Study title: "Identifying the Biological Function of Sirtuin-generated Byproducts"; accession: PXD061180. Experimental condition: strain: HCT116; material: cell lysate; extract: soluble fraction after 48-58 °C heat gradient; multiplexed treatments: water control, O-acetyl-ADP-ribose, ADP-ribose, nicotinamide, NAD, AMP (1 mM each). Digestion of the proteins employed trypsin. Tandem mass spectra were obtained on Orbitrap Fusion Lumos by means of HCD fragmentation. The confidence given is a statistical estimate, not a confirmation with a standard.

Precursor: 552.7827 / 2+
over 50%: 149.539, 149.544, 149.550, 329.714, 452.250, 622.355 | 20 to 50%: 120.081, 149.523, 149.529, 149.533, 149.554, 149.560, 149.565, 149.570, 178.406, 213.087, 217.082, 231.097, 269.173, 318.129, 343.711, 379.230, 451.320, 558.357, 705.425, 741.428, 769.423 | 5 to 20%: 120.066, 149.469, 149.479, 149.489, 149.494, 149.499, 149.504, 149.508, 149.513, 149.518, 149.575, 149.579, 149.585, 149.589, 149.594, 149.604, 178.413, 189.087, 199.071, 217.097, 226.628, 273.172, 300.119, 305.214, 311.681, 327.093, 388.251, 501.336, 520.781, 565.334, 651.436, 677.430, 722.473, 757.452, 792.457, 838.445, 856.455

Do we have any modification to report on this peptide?
Yep: a TMTpro tag on the N-terminus and oxidation on M1.

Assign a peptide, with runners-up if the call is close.
[TMTpro]-M[Oxidation]IGFSET 99%

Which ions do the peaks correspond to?
b1 at 452.250; b3 at 622.355; imm. F at 120.081; y2-H2O at 231.097; b4 at 769.423; b3-CH4SO at 558.357; y3-H2O at 318.129; a4 at 741.428; b4-CH4SO at 705.425; b2 at 565.334; y1 at 120.066; b5 at 856.455; b5-CH4SO at 792.457; tag ion at 305.214; b5-H2O at 838.445; parent-CH4SO^2 at 520.781; b2-CH4SO at 501.336

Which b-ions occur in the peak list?
b1, b2, b3, b4 and b5.

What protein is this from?
Vesicle-fusing ATPase (NSF, P46459), residues 573 to 579.

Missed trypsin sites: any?
None present.

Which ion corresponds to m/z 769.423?
m/z 769.423 is b4: the first 4 residues (MIGF), charge 1+.